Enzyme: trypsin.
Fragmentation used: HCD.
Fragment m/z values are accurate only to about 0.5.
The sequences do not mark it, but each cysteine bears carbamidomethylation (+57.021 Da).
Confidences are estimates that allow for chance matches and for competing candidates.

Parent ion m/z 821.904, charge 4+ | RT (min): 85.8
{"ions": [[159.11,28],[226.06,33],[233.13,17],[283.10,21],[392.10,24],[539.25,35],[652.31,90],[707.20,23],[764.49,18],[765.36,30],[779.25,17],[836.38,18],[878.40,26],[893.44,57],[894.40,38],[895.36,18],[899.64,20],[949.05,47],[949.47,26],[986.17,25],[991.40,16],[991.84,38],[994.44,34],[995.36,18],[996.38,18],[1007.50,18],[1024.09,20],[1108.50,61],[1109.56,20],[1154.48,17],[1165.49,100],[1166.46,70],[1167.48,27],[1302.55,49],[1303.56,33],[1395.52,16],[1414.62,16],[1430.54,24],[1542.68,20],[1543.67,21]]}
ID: SAGPQFCADRPFLFFIQHGNTGAILFCGR, probability 0.99
Mods: only the fixed ones; Share of listed intensity explained: 72%; Cleavages seen: 15 of 28; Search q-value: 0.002; Specificity: one end was not made by the enzyme; Stretches of unproven order: S1-A2, P4-Q5, F6-F15, C27-R29
Fragment matches: 392.10 [y3], 539.25 [y4], 652.31 [y5], 765.36 [y6], 836.38 [y7], 893.44 [y8], 994.44 [y9], 1108.50 [y10], 1165.49 [y11], 1302.55 [y12], 1430.54 [y13], 1543.67 [y14], 949.05 [y24(3+)], 1024.09 [y26(3+)], 159.11 [b2], 991.84 [b17(2+)], 764.49 [b20(3+)], 878.40 [b24(3+)], 894.40 [y8 iso1], 995.36 [y9 iso1], 1109.56 [y10 iso1], 1166.46 [y11 iso1], 1303.56 [y12 iso1]